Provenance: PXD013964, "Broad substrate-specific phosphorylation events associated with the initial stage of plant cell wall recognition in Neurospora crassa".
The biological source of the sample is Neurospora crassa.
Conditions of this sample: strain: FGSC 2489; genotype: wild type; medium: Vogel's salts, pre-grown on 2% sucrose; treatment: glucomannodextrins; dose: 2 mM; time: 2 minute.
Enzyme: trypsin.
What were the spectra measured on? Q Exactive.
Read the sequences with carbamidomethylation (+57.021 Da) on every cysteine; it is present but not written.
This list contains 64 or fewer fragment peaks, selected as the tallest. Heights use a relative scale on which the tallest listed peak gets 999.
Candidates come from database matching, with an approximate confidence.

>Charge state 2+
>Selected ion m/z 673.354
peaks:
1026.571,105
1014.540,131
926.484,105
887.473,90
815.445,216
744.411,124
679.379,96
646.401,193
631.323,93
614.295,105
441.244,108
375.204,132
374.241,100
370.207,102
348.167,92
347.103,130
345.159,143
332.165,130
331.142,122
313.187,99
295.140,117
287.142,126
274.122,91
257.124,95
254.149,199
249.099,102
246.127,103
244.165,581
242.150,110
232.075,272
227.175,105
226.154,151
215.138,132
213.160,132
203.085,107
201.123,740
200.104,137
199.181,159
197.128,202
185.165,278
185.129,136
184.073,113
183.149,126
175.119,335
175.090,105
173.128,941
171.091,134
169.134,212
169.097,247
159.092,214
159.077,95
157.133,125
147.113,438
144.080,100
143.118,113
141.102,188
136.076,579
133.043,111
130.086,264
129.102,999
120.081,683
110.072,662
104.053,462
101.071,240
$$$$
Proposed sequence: SLMAQALQQMPK
P(correct): 99%
Competing matches: none
Mods: none
Elemental formula: C57H100N16O17S2
Calculated mass: 1344.6894 Da
Backbone bonds with an ion: 8 of 11
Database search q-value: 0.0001
Protein: Pre-mRNA splicing factor (NCU04606, V5ILA1)
Position in protein: 776-787
Neutral mass: 1344.693 Da
Peak labels:
Imm-Q	101.071
Imm-M	104.053
y1-H2O	129.102
y1-NH3	130.086
y1	147.113
a2	173.128
b2	201.123
y2-H2O	226.154
y2	244.165
int QAL	313.187
int MAQ	331.142
b3	332.165
int LQQ	370.207
y3	375.204
int QALQ	441.244
y5-NH3	614.295
y5	631.323
y6	744.411
y7	815.445
y8-NH3	926.484
y9	1014.540